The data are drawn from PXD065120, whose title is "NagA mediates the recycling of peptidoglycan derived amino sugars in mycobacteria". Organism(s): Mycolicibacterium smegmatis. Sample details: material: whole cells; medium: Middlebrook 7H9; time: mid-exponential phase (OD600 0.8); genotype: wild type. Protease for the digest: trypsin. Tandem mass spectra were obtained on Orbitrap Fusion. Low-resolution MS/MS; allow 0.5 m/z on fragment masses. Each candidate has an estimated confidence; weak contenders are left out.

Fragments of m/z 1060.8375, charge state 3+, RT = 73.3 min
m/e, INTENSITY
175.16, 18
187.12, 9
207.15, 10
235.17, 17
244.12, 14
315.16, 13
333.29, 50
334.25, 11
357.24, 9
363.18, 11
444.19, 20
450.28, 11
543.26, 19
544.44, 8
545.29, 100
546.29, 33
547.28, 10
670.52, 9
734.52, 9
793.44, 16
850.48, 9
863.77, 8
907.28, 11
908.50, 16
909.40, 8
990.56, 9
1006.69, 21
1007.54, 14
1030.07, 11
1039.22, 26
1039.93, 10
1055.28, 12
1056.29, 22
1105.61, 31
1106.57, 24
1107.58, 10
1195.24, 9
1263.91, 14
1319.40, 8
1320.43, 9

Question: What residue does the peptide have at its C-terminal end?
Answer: Arginine, i.e. R.

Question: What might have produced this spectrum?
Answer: {"DAGAEVLHGGVVPHQEGASSGGIFFTDPDGTR": "99%"}

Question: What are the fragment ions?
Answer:
175.16  y1
333.29  y3
545.29  y5
908.50  y8
1319.40  y26++
187.12  b2
244.12  b3
315.16  b4
444.19  b5
543.26  b6
793.44  b8
850.48  b9
1105.61  b12
670.52  b14++
734.52  b15++
544.44  b6 iso1
546.29  y5 iso1
909.40  y8 iso1
1106.57  b12 iso1

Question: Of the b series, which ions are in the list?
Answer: b2, b3, b4, b5, b6, b8, b9, b12, b14 and b15.

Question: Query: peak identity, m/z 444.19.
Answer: m/z 444.19 is assigned as b5, that is, the first 5 residues (DAGAE), charge 1+.

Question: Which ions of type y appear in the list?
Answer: y1, y3, y5, y8 and y26.

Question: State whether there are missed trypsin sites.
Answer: Missed sites: 0.